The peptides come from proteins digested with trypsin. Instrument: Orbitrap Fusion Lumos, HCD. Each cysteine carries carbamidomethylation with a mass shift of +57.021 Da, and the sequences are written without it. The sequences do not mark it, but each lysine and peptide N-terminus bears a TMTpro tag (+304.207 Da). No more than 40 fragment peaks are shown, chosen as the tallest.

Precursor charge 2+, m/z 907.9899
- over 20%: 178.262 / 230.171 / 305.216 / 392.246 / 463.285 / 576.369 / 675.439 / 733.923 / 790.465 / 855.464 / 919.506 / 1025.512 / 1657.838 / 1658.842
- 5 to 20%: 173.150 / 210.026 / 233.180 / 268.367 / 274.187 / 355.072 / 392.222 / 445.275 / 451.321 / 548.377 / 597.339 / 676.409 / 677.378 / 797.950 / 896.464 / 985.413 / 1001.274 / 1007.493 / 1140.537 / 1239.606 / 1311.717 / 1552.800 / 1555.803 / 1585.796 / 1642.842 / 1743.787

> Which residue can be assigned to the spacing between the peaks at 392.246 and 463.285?
Spacing 71.039 -> alanine (A), residue mass 71.037.

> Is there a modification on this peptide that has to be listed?
No reportable modification.

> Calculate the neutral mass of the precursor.
1813.965 Da, from (m/z − 1.00728) × 2.

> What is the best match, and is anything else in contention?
{"SALVDEKDQDS": 0.99}

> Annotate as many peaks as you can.
305.216,intact tag
392.246,b1
445.275,b2-H2O
463.285,b2
548.377,a3
576.369,b3
675.439,b4
676.409,b7^2
677.378,int. DEK
733.923,b8^2
790.465,b5
797.950,b9^2
855.464,b10^2
896.464,y5
919.506,b6
1007.493,y6-H2O
1025.512,y6
1140.537,y7
1239.606,y8

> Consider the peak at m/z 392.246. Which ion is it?
The ion b1 accounts for m/z 392.246: the first residue (S), charge 1+.

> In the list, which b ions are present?
b1, b2, b3, b4, b5, b6, b7, b8, b9 and b10.